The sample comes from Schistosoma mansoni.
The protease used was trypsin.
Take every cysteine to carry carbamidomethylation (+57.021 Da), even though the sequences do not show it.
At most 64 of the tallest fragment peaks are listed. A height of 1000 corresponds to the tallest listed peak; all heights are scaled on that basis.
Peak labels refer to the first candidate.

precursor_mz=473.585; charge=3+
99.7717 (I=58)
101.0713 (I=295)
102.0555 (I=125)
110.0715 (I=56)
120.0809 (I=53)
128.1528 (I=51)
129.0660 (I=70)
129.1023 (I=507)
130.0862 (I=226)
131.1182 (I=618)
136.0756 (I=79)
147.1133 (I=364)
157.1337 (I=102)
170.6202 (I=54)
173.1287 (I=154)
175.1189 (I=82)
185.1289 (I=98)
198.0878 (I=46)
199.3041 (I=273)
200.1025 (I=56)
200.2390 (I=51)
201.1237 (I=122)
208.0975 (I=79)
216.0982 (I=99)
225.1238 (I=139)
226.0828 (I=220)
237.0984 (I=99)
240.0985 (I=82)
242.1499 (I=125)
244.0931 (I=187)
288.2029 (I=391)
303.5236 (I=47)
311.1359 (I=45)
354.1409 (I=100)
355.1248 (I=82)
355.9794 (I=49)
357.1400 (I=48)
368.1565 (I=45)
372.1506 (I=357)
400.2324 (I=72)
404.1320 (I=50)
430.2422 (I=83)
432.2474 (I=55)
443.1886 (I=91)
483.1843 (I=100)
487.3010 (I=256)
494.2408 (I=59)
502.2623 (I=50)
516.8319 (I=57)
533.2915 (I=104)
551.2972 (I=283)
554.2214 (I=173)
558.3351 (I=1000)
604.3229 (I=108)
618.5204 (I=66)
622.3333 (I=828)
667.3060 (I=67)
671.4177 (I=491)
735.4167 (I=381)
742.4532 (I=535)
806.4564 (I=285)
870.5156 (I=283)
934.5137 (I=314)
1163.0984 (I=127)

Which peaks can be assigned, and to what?
- 101.0713: imm. Q
- 102.0555: imm. E
- 129.1023: y1-H2O
- 130.0862: y1-NH3
- 147.1133: y1
- 225.1238: b2-NH3
- 242.1499: b2
- 354.1409: QNE-H2O internal
- 372.1506: QNE internal
- 443.1886: NEQA internal
- 487.3010: y4-CH4SO
- 533.2915: y4-H2O
- 551.2972: y4
- 558.3351: y5-CH4SO
- 604.3229: y5-H2O
- 622.3333: y5
- 667.3060: b6-NH3
- 671.4177: y6-CH4SO
- 735.4167: y6
- 742.4532: y7-CH4SO
- 806.4564: y7
- 870.5156: y8-CH4SO
- 934.5137: y8

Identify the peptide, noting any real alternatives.
LQNEQAIATM(+15.99)RK
Est. probability: 0.99